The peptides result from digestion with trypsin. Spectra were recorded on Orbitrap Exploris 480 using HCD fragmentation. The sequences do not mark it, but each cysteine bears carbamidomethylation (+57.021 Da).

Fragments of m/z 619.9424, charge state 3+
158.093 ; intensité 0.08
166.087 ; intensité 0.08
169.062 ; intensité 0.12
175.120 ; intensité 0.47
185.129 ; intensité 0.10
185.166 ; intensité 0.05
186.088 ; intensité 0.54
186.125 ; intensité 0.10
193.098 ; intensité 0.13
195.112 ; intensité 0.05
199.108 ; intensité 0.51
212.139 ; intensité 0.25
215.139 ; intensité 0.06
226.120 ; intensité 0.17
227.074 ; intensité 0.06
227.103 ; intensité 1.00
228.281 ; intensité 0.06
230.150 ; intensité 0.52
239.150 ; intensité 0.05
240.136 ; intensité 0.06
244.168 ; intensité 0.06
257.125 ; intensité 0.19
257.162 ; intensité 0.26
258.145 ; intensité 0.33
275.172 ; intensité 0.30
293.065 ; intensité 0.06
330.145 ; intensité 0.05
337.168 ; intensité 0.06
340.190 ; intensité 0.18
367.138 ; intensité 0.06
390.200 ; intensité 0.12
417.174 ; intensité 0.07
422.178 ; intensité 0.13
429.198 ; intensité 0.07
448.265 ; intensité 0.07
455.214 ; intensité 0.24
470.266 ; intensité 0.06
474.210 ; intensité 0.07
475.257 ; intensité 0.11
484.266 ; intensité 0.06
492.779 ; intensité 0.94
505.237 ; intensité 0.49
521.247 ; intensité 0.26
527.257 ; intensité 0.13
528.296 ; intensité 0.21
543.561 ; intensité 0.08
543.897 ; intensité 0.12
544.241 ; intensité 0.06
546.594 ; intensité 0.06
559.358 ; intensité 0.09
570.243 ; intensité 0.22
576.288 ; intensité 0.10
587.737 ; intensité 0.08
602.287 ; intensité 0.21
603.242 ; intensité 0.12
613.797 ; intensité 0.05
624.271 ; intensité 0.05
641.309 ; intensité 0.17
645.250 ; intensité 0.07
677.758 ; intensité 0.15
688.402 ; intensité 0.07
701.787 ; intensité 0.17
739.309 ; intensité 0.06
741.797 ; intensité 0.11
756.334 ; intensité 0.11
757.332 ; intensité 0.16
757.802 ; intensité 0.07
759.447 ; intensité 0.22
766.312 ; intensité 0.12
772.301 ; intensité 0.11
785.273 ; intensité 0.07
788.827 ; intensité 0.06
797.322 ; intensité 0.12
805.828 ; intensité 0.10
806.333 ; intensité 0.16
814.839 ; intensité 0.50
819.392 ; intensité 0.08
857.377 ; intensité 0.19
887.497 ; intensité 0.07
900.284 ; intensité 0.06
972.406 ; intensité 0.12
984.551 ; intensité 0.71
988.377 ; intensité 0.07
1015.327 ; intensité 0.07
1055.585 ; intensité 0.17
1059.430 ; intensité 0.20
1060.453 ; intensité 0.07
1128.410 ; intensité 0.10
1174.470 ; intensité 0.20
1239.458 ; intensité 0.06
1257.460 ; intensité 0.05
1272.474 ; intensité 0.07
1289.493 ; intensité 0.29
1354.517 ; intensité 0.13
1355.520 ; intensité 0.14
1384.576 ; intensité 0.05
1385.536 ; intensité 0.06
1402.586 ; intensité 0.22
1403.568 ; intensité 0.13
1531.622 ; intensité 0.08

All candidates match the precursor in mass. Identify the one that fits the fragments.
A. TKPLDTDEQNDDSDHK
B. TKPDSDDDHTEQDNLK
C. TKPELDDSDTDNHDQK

C, sequence TKPELDDSDTDNHDQK. Matched b and y ions: 4 for A, 4 for B and 19 for C.

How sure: 99%
Peak identities: 275.172: y2, 390.200: y3, 527.257: y4, 641.309: y5, 756.334: y6, 857.377: y7, 429.198: y7(2+), 972.406: y8, 1059.430: y9, 1174.470: y10, 587.737: y10(2+), 1289.493: y11, 645.250: y11(2+), 1402.586: y12, 701.787: y12(2+), 1531.622: y13, 766.312: y13(2+), 814.839: y14(2+), 543.561: y14(3+), 230.150: b2, 257.162: y2-18, 258.145: y2-17, 624.271: y5-17, 739.309: y6-17, 1272.474: y11-17, 1384.576: y12-18, 1385.536: y12-17, 757.802: y13-17(2+), 805.828: y14-18(2+), 806.333: y14-17(2+), 212.139: b2-18, 340.190: internal PEL, 367.138: internal DNH, 455.214: internal PELD, 570.243: internal PELDD, 543.897: y14(3+)+i